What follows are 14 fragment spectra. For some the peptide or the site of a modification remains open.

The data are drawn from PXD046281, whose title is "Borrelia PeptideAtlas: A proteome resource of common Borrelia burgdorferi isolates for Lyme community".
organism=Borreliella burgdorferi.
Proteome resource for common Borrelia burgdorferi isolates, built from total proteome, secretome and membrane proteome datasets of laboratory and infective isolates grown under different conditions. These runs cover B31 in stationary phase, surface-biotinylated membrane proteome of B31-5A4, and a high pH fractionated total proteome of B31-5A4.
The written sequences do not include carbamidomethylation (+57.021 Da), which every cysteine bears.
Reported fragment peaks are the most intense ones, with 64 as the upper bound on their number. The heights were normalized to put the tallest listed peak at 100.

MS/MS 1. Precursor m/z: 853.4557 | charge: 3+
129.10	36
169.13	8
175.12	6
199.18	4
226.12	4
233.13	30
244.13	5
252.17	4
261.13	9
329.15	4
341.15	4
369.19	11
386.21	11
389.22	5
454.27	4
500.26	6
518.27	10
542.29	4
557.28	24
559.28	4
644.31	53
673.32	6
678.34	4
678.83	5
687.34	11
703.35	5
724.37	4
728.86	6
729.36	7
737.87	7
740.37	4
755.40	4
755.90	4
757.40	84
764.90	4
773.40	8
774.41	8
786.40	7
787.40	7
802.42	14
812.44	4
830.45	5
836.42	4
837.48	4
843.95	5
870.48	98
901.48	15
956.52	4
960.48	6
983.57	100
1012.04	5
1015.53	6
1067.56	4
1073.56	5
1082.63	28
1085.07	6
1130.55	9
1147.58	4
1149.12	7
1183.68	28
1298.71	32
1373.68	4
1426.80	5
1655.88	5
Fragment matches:
y_1: 175.12
a_2: 233.13
DK internal: 244.13
b_2: 261.13
VND internal: 329.15
y_3-NH3: 369.19
y_3: 386.21
b_3: 389.22
b_4-CH4SO: 454.27
y_4: 500.26
b_4: 518.27
y_5: 557.28
y_6: 644.31
b_12-H2O²⁺: 678.34
b_12-NH3²⁺: 678.83
b_12²⁺: 687.34
b_6: 703.35
b_13-H2O²⁺: 728.86
b_13-H2O²⁺ isotope: 729.36
b_13²⁺: 737.87
y_7-NH3: 740.37
y_7: 757.40
a_7: 774.41
b_14²⁺: 787.40
b_7: 802.42
b_8-CH4SO: 837.48
b_15²⁺: 843.95
y_8: 870.48
b_8: 901.48
y_9: 983.57
b_9: 1015.53
y_10: 1082.63
b_10: 1130.55
y_11: 1183.68
y_12: 1298.71
b_12: 1373.68
y_13: 1426.80
y_15: 1655.88
Rank 1: M[Oxidation]LKEQGVVNDKDTVIIISGNPNR with an M+2 precursor, probability 0.99
Molecular formula: C108H186N32O37S; Monoisotopic mass: 2555.3377 Da; Matched intensity: 81%; Bond coverage: 19 of 22

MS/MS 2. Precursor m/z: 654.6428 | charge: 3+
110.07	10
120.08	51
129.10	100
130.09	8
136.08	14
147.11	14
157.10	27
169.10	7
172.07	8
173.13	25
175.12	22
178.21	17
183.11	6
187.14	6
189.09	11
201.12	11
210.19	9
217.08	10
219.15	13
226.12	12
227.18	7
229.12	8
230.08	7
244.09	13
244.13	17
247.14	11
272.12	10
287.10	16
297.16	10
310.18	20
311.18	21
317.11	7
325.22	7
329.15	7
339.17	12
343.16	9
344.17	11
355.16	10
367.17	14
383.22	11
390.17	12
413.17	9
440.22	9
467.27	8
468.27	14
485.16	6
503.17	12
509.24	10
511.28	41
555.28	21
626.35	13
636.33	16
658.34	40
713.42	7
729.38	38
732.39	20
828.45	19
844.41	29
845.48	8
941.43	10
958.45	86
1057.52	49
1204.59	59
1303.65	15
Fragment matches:
imm(H): 110.07
imm(F): 120.08
y_1: 175.12
GDV internal: 272.12
NGD internal: 287.10
VND internal: 329.15
y_3: 383.22
y_5: 511.28
y_6: 658.34
y_7: 729.38
y_8: 844.41
y_9: 958.45
y_10: 1057.52
y_11: 1204.59
y_12: 1303.65
Rank 1: [Acetyl]-LSENGDVFVNDAFGAAHR with an M+1 precursor, probability 0.80 / [Acetyl]-LSEN[Deamidated]GDVFVNDAFGAAHR, probability 0.20

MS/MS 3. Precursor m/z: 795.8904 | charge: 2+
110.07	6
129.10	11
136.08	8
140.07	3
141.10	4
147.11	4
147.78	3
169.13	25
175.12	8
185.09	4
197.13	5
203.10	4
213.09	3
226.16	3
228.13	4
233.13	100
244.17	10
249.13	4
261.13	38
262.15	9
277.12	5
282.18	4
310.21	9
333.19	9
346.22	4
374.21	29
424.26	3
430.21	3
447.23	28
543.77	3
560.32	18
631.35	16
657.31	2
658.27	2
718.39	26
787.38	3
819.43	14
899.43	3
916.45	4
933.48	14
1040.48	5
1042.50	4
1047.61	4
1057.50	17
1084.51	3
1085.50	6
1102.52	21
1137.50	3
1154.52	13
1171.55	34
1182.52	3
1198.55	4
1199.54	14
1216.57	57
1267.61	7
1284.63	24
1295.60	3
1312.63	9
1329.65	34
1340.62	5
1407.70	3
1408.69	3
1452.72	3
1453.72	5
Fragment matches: none
Rank 1: no confident match

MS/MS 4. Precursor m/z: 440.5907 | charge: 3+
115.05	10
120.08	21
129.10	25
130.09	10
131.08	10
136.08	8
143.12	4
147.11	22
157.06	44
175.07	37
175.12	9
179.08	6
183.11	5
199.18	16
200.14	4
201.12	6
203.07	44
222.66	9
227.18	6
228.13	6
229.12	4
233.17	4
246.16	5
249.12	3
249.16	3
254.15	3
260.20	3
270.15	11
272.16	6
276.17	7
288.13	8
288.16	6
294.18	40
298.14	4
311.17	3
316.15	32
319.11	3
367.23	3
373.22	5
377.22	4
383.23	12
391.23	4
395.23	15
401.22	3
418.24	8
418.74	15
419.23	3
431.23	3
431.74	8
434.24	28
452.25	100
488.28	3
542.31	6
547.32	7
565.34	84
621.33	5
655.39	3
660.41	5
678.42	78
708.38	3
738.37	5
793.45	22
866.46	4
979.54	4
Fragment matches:
imm(F): 120.08
y_1-H2O: 129.10
y_1-NH3: 130.09
y_1: 147.11
IL-CO internal: 199.18
N[Deamidated]I-CO internal: 201.12
IL internal: 227.18
N[Deamidated]I internal: 229.12
FT internal: 249.12
y_3-H2O: 377.22
y_3: 395.23
LGFT internal: 419.23
y_4-H2O: 434.24
y_4: 452.25
y_5-H2O: 547.32
y_5: 565.34
y_6-H2O: 660.41
y_6: 678.42
y_7: 793.45
Rank 1: RIEKN[Deamidated]ILGFTK, probability 0.85 / RIEKN[Deamidated]ILGTFK, probability 0.05
Molecular formula: C60H102N16O17; Monoisotopic mass: 1318.7609 Da; Matched intensity: 52%; Bond coverage: 6 of 10

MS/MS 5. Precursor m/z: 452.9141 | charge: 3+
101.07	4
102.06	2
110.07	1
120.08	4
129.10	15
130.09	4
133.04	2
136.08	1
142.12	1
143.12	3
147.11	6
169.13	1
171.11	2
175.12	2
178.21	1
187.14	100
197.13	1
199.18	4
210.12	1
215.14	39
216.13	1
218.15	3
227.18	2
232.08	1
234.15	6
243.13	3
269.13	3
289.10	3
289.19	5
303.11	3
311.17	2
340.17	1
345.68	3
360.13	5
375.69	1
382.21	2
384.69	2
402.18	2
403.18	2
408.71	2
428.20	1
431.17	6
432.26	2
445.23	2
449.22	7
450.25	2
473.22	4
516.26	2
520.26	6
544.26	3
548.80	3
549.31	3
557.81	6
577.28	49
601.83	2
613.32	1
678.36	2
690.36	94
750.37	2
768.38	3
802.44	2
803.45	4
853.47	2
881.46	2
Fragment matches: none
Rank 1: no confident match

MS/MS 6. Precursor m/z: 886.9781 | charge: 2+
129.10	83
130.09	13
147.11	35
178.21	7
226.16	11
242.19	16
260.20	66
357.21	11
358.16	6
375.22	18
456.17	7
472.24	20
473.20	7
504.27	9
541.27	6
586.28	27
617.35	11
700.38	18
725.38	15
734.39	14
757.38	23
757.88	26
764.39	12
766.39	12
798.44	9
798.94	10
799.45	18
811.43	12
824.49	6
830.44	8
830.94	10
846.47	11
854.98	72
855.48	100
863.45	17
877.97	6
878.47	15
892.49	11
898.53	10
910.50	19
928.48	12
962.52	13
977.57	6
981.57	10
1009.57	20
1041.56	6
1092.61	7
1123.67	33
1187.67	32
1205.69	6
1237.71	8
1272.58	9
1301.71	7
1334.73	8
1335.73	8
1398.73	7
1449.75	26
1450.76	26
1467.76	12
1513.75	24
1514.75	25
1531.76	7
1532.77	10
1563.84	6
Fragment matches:
y_1-H2O: 129.10
y_1-NH3: 130.09
y_1: 147.11
PK internal: 226.16
b_2: 242.19
y_2: 260.20
b_3: 357.21
LED internal: 358.16
y_3: 375.22
b_4: 472.24
KDDN internal: 473.20
y_4: 504.27
b_5: 586.28
y_5: 617.35
y_6-CH4SO: 700.38
y_13-CH4SO²⁺: 734.39
b_13²⁺: 757.38
y_13-NH3²⁺: 757.88
y_6: 764.39
y_13²⁺: 766.39
y_14-CH4SO²⁺: 798.44
y_14-CH4SO²⁺ isotope: 798.94
y_7-CH4SO: 799.45
b_7: 811.43
y_14²⁺: 830.44
y_14²⁺ isotope: 830.94
prec-CH4SO²⁺: 854.98
prec-CH4SO²⁺ isotope: 855.48
y_7: 863.45
prec-H2O²⁺: 877.97
prec-NH3²⁺: 878.47
b_8-H2O: 892.49
y_8-CH4SO: 898.53
b_8: 910.50
y_8: 962.52
a_9: 981.57
b_9: 1009.57
b_10-CH4SO: 1092.61
y_10-CH4SO: 1123.67
y_10: 1187.67
b_11-CH4SO: 1205.69
y_11-CH4SO: 1237.71
y_11: 1301.71
b_12-CH4SO: 1334.73
b_12-CH4SO isotope: 1335.73
b_12: 1398.73
b_13-CH4SO: 1449.75
b_13-CH4SO isotope: 1450.76
y_13-CH4SO: 1467.76
b_13: 1513.75
y_13-NH3: 1514.75
y_13: 1531.76
y_13 isotope: 1532.77
Rank 1: IKDDNPKVVM[Oxidation]LEDIK, probability 0.99
Molecular formula: C77H133N19O26S; Monoisotopic mass: 1771.9390 Da; Matched intensity: 92%; Bond coverage: 13 of 14

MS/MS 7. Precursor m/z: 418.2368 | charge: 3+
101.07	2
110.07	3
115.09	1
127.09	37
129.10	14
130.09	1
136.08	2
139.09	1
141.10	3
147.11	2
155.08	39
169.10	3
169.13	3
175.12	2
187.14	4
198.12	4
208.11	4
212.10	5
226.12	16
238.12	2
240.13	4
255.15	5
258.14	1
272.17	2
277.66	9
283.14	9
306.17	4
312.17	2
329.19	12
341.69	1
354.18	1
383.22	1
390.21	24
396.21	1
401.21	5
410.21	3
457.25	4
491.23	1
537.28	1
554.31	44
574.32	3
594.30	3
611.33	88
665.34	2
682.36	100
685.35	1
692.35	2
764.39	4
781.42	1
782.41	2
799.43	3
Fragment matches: none
Rank 1: no peptide assigned

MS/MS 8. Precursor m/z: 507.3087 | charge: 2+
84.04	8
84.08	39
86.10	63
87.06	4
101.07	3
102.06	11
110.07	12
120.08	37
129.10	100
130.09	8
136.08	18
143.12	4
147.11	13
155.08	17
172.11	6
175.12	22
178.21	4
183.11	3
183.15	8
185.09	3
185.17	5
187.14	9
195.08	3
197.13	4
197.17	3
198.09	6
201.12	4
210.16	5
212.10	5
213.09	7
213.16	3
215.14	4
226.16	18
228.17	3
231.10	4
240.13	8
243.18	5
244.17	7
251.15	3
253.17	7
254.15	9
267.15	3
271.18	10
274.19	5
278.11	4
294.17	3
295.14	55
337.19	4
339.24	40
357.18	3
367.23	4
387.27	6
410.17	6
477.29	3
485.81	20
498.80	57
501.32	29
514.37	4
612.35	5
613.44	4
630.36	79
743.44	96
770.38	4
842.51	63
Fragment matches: none
Rank 1: none found

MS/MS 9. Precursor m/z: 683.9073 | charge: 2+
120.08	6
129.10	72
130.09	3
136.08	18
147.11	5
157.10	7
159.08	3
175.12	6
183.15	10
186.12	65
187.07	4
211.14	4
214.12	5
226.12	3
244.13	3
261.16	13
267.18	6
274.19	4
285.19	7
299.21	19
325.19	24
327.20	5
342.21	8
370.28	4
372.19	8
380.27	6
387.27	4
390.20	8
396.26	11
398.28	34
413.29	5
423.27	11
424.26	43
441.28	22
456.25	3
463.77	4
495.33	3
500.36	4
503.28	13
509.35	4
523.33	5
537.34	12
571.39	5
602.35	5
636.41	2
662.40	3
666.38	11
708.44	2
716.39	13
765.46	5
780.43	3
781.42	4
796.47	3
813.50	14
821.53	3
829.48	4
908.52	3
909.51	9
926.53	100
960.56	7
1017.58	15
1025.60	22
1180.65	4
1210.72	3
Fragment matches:
y_1-H2O: 129.10
y_1-NH3: 130.09
y_1: 147.11
y_2-NH3: 244.13
y_2: 261.16
GKV internal: 285.19
PIN internal: 325.19
INV internal: 327.20
y_3-H2O: 372.19
y_3: 390.20
VPIN internal: 424.26
NVIE internal: 456.25
y_8²⁺: 463.77
y_4: 503.28
a_5: 509.35
b_5: 537.34
y_5: 602.35
PINVIE internal: 666.38
y_6: 716.39
y_7: 829.48
y_8-H2O: 908.52
y_8-NH3: 909.51
y_8: 926.53
y_9: 1025.60
y_11: 1210.72
Rank 1: [Acetyl]-IGKVPINVIENK with an M+1 precursor, probability 0.99
Molecular formula: C62H108N16O18; Monoisotopic mass: 1364.8028 Da; Matched intensity: 53%; Bond coverage: 10 of 11

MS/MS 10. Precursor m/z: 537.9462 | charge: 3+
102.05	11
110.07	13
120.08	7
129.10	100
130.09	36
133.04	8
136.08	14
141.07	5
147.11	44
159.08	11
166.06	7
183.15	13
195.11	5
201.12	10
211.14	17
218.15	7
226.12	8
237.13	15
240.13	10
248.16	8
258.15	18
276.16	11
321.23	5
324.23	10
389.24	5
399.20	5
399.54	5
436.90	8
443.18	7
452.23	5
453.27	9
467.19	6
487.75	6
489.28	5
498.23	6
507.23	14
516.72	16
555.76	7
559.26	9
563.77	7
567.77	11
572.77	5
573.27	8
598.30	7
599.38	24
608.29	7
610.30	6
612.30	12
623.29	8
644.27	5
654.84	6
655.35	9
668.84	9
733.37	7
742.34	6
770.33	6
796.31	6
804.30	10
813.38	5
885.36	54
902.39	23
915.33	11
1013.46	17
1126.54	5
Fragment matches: none
Rank 1: unknown

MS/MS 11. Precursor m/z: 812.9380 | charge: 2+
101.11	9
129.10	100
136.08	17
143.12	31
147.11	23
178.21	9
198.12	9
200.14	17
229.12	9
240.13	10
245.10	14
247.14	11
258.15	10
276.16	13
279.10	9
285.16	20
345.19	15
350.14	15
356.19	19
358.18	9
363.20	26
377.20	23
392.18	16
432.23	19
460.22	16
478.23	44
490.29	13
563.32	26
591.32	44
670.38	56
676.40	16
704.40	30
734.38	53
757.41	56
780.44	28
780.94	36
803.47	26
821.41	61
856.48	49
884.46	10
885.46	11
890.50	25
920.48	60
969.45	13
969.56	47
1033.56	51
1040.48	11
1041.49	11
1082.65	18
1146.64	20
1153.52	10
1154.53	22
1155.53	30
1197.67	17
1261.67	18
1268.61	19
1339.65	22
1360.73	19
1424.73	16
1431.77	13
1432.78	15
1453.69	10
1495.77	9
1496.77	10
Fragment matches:
a_1: 101.11
y_1-H2O: 129.10
imm(Y): 136.08
y_1: 147.11
b_2: 200.14
DI internal: 229.12
PM[Oxidation] internal: 245.10
y_2-H2O: 258.15
y_2: 276.16
YD internal: 279.10
b_3-H2O: 345.19
AYD internal: 350.14
PM[Oxidation]L internal: 358.18
b_3: 363.20
y_3: 377.20
YDI internal: 392.18
b_4-H2O: 460.22
b_4: 478.23
y_4: 490.29
a_5: 563.32
b_5: 591.32
y_6-CH4SO: 670.38
a_6: 676.40
b_6: 704.40
y_6: 734.38
y_7-CH4SO: 757.41
prec-CH4SO²⁺: 780.44
prec-CH4SO²⁺ isotope: 780.94
b_7: 803.47
y_7: 821.41
y_8-CH4SO: 856.48
b_8: 890.50
y_8: 920.48
y_9-CH4SO: 969.56
y_9: 1033.56
y_10-CH4SO: 1082.65
y_10: 1146.64
y_11-CH4SO: 1197.67
y_11: 1261.67
y_12-CH4SO: 1360.73
y_12: 1424.73
y_13-CH4SO: 1431.77
y_13-CH4SO isotope: 1432.78
y_13: 1495.77
y_13 isotope: 1496.77
Rank 1: KAYDIIVSPM[Oxidation]LTEK with an M+1 precursor, probability 0.99
Molecular formula: C73H122N16O23S; Monoisotopic mass: 1622.8589 Da; Matched intensity: 80%; Bond coverage: 12 of 13

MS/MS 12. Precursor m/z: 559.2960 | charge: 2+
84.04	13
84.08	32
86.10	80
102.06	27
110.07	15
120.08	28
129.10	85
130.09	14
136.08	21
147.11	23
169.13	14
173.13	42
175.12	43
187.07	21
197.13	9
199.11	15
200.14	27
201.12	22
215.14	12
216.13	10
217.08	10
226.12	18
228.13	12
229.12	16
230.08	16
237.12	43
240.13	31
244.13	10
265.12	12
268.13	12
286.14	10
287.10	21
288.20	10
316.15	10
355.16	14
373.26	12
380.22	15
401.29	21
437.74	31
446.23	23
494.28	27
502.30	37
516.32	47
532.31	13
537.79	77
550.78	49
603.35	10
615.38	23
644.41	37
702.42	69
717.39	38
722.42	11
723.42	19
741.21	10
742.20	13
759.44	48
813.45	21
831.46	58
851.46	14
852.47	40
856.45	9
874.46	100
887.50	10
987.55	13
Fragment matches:
imm(K-NH3): 84.08
imm(L/I): 86.10
a_1: 102.06
y_1: 175.12
a_2: 215.14
y_2: 288.20
y_6²⁺: 380.22
y_3: 401.29
y_7²⁺: 437.74
y_8²⁺: 494.28
y_4: 516.32
y_5: 644.41
y_6: 759.44
y_7-H2O: 856.45
y_7: 874.46
y_8: 987.55
Rank 1: [Acetyl]-SLDDKDIIR with an M+1 precursor, probability 0.90
Molecular formula: C47H81N13O18; Monoisotopic mass: 1115.5823 Da; Matched intensity: 33%; Bond coverage: 8 of 8

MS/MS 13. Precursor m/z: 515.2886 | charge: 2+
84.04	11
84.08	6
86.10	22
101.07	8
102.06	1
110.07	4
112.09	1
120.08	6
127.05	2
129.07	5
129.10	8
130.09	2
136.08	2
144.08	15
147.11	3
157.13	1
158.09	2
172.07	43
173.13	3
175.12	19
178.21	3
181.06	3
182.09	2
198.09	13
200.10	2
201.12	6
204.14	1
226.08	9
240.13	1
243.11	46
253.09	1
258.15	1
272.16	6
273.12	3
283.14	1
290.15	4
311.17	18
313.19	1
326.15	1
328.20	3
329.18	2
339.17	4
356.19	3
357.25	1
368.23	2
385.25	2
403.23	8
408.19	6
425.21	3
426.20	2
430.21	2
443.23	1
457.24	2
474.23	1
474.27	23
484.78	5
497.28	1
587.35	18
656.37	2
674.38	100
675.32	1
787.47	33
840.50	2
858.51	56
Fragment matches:
imm(L/I): 86.10
imm(R-NH3): 112.09
y_1-NH3: 158.09
IS-CO internal: 173.13
y_1: 175.12
IS internal: 201.12
AIS internal: 272.16
y_2-NH3: 273.12
y_2: 290.15
y_6-NH3²⁺: 329.18
AISL internal: 385.25
y_3: 403.23
y_4-NH3: 457.24
y_4: 474.27
y_5: 587.35
y_6-H2O: 656.37
y_6: 674.38
y_7: 787.47
y_8-H2O: 840.50
y_8: 858.51
Rank 1: [Acetyl]-Q[Deamidated]AISLAIDR, probability 0.80 / [Acetyl]-QAISLAIDR with an M+1 precursor, probability 0.10

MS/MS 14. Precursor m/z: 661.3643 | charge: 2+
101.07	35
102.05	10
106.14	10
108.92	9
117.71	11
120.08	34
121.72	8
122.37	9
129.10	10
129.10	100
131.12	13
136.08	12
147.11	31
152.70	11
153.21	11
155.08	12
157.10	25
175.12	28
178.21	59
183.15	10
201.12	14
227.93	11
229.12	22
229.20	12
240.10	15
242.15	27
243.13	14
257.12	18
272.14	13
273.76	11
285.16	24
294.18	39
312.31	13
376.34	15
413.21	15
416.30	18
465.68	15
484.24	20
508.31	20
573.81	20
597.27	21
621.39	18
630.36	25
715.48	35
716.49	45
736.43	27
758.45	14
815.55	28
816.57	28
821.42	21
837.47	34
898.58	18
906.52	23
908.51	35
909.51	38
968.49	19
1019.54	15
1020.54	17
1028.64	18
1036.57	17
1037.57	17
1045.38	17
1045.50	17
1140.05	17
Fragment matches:
imm(Q): 101.07
imm(F): 120.08
y_1-H2O: 129.10
y_1: 147.11
y_2: 294.18
b_3: 413.21
b_4: 484.24
y_4: 508.31
y_5: 621.39
y_6: 736.43
y_7: 837.47
y_8: 908.51
y_8 isotope: 909.51
y_9-NH3: 1019.54
y_9-NH3 isotope: 1020.54
y_9: 1036.57
y_9 isotope: 1037.57
Rank 1: [Acetyl]-IQ[Deamidated]QATDLTIFK with an M+1 precursor, probability 0.75 / [Acetyl]-IQQATDLTIFK with an M+2 precursor, probability 0.10